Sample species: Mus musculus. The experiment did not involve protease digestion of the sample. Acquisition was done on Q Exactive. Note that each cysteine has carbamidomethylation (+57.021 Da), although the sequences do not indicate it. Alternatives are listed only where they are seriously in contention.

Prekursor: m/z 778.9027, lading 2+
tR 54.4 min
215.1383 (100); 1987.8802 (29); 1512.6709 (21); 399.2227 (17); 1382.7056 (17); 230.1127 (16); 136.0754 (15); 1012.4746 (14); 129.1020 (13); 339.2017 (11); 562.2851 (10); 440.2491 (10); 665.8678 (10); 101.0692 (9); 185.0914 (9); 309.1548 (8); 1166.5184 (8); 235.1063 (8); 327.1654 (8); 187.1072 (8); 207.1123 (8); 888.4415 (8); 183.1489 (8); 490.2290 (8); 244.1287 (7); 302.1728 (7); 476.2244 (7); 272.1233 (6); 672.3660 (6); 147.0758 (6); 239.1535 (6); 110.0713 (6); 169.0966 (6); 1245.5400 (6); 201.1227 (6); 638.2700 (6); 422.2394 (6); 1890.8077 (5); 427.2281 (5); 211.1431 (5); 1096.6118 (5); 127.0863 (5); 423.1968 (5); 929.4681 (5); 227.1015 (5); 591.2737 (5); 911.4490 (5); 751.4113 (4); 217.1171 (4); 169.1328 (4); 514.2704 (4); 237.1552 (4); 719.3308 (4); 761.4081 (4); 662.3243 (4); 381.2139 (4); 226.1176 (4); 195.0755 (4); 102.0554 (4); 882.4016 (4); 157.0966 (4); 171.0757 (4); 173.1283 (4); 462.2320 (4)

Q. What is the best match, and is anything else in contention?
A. TQPIQTPTQYPSPV [99%]

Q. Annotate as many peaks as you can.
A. y2 215.1383, y3 302.1728, y4 399.2227, y5 562.2851, y8 888.4415, b2 230.1127, b3 327.1654, b4 440.2491, y4-18 381.2139, b3-18 309.1548, b4-18 422.2394, internal QPI 339.2017, internal PTQY 490.2290, Q immonium 101.0692, Y immonium 136.0754

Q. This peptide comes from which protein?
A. La-related protein 4 (Larp4, Q8BWW4), residues 288 to 301.

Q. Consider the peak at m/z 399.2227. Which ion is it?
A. For m/z 399.2227, the assignment is y4: the last 4 residues (PSPV), charge 1+.

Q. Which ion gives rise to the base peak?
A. It is y2 at m/z 215.1383: the last 2 residues (PV), charge 1+.

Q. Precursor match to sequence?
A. With a calculated m/z of 778.9014, the error comes to +1.7 ppm.